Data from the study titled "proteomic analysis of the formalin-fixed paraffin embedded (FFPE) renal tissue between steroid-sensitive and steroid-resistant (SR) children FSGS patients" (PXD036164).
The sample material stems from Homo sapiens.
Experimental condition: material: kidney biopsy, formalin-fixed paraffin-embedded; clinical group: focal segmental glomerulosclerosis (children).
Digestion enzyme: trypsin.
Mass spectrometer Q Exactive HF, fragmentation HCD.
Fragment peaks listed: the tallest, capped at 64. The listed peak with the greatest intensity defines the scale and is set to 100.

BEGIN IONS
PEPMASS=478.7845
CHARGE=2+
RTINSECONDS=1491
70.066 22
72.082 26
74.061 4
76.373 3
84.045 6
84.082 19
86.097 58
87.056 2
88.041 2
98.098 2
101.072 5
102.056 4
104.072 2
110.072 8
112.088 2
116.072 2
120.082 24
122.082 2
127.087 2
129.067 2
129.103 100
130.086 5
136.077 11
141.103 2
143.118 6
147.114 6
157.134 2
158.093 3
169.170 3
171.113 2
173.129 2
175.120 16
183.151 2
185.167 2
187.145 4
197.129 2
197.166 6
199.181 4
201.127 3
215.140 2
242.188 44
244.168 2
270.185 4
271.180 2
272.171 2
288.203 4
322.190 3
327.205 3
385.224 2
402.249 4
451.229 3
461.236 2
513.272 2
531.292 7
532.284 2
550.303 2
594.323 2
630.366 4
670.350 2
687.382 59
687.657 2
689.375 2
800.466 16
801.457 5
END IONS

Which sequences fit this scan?
  [Carbamidomethyl]-VLGVENLR: 85%
  another sequence or form: 15%

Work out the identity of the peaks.
72.082 imm V; 84.045 imm E-H2O; 86.097 imm L/I; 87.056 imm N; 102.056 imm E; 112.088 imm R-NH3; 129.103 a1; 143.118 int(LG-CO); 158.093 y1-NH3; 171.113 int(LG); 175.120 y1; 242.188 a2; 270.185 b2; 271.180 y2-NH3; 288.203 y2; 327.205 b3; 385.224 y3-NH3; 402.249 y3; 531.292 y4; 630.366 y5; 670.350 y6-NH3; 687.382 y6; 800.466 y7

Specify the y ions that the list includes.
y1, y2, y3, y4, y5, y6 and y7.

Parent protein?
Choline dehydrogenase, mitochondrial (CHDH, Q8NE62), residues 534 to 541.